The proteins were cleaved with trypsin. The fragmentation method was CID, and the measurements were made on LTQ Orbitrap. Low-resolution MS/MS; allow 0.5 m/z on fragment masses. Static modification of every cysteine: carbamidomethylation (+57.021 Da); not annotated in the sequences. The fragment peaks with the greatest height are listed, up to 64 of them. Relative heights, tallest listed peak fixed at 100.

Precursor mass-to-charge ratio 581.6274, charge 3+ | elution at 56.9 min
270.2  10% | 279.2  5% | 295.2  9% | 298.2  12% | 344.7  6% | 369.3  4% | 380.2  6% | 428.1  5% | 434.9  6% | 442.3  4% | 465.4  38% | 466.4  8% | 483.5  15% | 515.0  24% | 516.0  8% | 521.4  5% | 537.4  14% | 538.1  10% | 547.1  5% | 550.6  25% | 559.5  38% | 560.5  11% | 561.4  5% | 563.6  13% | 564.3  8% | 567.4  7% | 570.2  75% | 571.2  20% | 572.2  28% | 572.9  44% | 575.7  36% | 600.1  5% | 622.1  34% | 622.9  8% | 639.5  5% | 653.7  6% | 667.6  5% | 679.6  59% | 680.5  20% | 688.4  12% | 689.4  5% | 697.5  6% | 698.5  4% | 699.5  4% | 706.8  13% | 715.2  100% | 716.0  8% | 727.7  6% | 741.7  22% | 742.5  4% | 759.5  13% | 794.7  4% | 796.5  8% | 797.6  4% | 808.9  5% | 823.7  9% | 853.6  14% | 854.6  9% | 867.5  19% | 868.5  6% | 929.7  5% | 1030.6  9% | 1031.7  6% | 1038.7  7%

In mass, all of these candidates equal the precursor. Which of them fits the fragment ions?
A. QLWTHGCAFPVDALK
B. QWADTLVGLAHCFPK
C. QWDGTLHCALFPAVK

Answer: B

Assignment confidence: 99%
Fragment assignments: 298.2 b2-NH3, 369.3 b3-NH3, 465.4 y8++, 515.0 y9++, 575.7 prec-H2O+++, 622.1 y11++, 679.6 y12++, 688.4 y5, 689.4 y5 13C, 697.5 b6-H2O, 715.2 y13++, 759.5 y6, 796.5 b7-H2O, 797.6 b7-H2O 13C, 853.6 b8-H2O, 854.6 b8-H2O 13C, 929.7 y8